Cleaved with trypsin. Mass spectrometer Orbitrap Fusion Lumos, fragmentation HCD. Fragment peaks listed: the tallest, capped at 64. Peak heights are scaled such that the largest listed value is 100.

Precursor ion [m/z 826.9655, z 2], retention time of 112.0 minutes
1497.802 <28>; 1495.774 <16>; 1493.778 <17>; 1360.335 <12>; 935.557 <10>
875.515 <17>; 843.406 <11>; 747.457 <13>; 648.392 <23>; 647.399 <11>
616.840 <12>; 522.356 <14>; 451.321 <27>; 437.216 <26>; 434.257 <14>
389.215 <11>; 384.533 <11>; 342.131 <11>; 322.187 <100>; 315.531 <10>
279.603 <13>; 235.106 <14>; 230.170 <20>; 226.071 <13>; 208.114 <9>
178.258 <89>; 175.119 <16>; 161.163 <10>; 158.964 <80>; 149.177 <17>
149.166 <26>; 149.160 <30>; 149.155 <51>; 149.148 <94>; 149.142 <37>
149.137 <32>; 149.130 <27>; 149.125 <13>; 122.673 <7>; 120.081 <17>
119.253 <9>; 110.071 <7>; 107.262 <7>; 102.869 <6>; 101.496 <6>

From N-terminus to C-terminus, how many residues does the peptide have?
It contains 11 residues.

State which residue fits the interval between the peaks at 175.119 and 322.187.
The gap is 147.068, which matches phenylalanine (F), residue mass 147.068.

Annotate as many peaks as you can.
175.119,y1 +R
322.187,y2 +F
437.216,y3 +D
434.257,b1 +[TMTpro]-E
648.392,b3 +TI
747.457,b4 +V
875.515,b5 +Q
120.081,immonium F

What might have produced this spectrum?
[TMTpro]-ETIVQLIDDFR, very strong, 99%

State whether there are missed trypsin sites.
It has none.

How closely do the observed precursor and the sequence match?
A theoretical m/z of 826.9626 puts the error at +3.5 ppm.